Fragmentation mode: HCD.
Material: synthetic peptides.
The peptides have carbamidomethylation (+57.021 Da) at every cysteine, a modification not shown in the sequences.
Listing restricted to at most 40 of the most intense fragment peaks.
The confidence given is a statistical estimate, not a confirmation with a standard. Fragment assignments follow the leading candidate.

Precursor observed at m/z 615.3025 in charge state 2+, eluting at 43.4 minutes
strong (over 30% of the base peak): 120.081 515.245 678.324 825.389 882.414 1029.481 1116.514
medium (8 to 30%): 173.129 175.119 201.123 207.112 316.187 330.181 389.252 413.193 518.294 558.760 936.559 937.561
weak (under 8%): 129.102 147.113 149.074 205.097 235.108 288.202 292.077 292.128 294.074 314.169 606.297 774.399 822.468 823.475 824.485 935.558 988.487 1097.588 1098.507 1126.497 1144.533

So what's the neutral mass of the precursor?
The neutral mass is 1228.590 Da, from (m/z − 1.00728) × 2.

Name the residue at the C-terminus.
R, that is, arginine.

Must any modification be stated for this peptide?
No, there is none to report.

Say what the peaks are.
y7 (882.414); y8^2+ (515.245); y8 (1029.481); imm(F) (120.081); y5 (678.324); y9 (1116.514); y6 (825.389); b2 (201.123); a2 (173.129); y4 (518.294); b3-H2O (330.181); y3 (389.252); int SF-CO (207.112); y9^2+ (558.760); y1 (175.119); int FG (205.097); prec-H2O^2+ (606.297); int SF (235.108); int SFG (292.128); y9-H2O (1098.507); y2 (288.202)

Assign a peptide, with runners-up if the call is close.
1. LSFGFCETLR | almost certain, 99%